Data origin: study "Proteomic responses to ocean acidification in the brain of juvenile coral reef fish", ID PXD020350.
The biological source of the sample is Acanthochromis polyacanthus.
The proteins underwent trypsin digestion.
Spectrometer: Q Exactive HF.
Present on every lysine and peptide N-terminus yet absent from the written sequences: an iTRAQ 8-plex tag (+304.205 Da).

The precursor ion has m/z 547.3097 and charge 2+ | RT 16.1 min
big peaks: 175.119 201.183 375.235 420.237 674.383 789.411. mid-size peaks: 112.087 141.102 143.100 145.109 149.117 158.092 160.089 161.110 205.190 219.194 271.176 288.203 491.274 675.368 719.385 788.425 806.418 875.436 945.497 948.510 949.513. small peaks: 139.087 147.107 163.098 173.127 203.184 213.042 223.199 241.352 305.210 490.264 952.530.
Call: DAIDSIR, 99%
PTMs: only the fixed ones; Molecular formula: C39[13C]7H80N13[15N]O16; Cleavages seen: 6 of 6; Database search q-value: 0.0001; Protein match: NADH dehydrogenase [ubiquinone] 1 beta subcomplex subunit 10 (A0A3Q1FQX8); Residues: 50-56; Observed mass: 1092.605 Da; Order taken from the database: none
Peak labels: 112.087 (imm R-NH3), 158.092 (y1-NH3), 175.119 (y1), 271.176 (y2-NH3), 288.203 (y2), 305.210 (cleaved tag), 375.235 (y3), 420.237 (b1), 490.264 (y4), 491.274 (b2), 674.383 (y6), 719.385 (b4), 806.418 (b5)